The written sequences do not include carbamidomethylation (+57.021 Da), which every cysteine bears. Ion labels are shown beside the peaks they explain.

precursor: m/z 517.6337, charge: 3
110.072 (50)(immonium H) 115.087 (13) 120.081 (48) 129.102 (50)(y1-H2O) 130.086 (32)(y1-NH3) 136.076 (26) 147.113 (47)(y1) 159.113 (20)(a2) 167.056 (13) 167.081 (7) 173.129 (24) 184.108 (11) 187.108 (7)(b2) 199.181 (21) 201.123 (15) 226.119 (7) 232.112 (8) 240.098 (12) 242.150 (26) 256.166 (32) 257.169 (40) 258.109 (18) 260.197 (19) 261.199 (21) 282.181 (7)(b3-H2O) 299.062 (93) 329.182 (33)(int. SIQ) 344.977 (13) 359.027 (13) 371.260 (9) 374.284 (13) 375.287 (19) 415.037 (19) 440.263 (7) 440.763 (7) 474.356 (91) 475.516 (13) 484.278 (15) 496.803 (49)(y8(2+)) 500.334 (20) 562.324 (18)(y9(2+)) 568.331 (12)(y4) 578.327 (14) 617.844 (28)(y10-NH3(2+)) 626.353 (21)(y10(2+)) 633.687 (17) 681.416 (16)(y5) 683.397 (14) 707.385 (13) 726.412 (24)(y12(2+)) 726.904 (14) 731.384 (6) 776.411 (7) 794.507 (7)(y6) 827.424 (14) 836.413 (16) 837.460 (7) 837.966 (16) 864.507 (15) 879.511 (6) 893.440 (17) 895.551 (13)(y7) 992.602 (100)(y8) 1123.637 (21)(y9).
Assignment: VSIQMPTIIRHQK
Probability correct: 99%
Matched intensity: 39%; Bond coverage: 10 of 12; Organism: Homo sapiens; Order not fixed by the main ion series: R10-Q12

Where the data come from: Material from Homo sapiens was analysed. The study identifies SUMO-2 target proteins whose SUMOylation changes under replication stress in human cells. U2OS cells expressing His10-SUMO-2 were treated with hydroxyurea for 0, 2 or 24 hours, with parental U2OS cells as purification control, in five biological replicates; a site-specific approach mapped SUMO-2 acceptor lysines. Conditions of this sample: strain: U2OS; treatment: hydroxyurea; time: 24 h; extract: His10-SUMO-2 conjugate purification (denaturing). Enzyme: trypsin. Note that fragmentation was by HCD.